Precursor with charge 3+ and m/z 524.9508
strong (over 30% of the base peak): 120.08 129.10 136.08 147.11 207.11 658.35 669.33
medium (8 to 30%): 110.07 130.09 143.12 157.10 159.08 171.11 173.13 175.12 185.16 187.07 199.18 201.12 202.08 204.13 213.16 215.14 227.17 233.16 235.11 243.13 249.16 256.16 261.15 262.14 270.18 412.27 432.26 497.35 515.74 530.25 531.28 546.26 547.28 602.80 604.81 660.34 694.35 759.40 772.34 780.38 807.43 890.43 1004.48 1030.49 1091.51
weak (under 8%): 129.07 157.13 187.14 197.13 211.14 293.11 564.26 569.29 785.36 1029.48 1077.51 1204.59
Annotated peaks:
- a2, 129.10
- y1-17, 130.09
- y1, 147.11
- b2, 157.10
- b3, 256.16
- internal GVI, 270.18
- y3, 432.26
- y9^2, 546.26
- y10^2, 602.80
- y5, 658.35
- y6, 759.40
- y7, 890.43
- y8, 1004.48
- y9, 1091.51
- y10, 1204.59
Interpretation: VGVILSNMTPEERK
Match confidence: 99%
Lower-ranked matches: none
Mods: none | Theoretical neutral mass: 1571.8341 Da | Mass error: -2.3 ppm | Explained intensity: 30% | Cleavages seen: 10 of 13 | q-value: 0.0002 | Order taken from the database: V1-G2, P10-E11, E12-R13

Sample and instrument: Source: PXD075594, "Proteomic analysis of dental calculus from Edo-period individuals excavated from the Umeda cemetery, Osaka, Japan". Protease for the digest: trypsin. Recorded with HCD fragmentation (instrument: Q Exactive Plus).